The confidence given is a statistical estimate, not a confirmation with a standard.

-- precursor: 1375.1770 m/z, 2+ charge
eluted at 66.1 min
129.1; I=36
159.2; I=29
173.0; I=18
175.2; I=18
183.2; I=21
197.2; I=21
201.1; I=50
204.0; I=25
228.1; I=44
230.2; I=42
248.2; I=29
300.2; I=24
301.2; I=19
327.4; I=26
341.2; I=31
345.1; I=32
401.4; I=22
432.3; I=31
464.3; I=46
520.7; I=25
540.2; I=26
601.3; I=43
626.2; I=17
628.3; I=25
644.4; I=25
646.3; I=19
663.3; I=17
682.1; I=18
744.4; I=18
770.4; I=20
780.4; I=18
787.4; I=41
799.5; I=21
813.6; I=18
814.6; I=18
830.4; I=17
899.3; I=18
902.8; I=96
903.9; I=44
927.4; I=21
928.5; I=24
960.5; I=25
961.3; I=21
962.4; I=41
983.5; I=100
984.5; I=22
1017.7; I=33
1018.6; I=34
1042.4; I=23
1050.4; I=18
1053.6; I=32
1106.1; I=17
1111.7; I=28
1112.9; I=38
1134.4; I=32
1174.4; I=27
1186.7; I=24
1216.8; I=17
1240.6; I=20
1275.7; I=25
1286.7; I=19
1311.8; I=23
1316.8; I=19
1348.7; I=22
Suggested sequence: AEVQTDGNFVLYTAEKPVWHTDTK - very high, 99%
Molecular formula: C124H185N31O40
From protein: LysM domain protein (MSMEI_3575, I7FMU4)
Position in protein: 56-79
Precursor neutral mass: 2748.339 Da
Residues whose order the peaks leave open: A1-E2, Q4-D6, G7-F9, V10-L11, Y12-A14, E15-K16, P17-V18, T21-D22, T23-K24
Interpreted peaks: y8 at 983.5; b2 at 201.1; y4 at 464.3; y5 at 601.3; y2-H2O at 230.2; y6 at 787.4; b9 at 962.4; y1-H2O at 129.1; y18++ at 1053.6; y2 at 248.2; Imm-W at 159.2; b11 at 1174.4; b6 at 644.4; b3 at 300.2; y8 iso1 at 984.5; b2-H2O at 183.2; y10 at 1240.6; y6-NH3 at 770.4; a2 at 173.0; b6-H2O at 626.2

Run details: Sample species: Mycolicibacterium smegmatis. Experimental condition: material: whole cells; medium: Middlebrook 7H9; time: mid-exponential phase (OD600 0.8); genotype: nagA deletion mutant. Proteolysis was carried out with trypsin. The peptides were measured on Orbitrap Fusion. Fragment masses are of low resolution, good to about 0.5 m/z.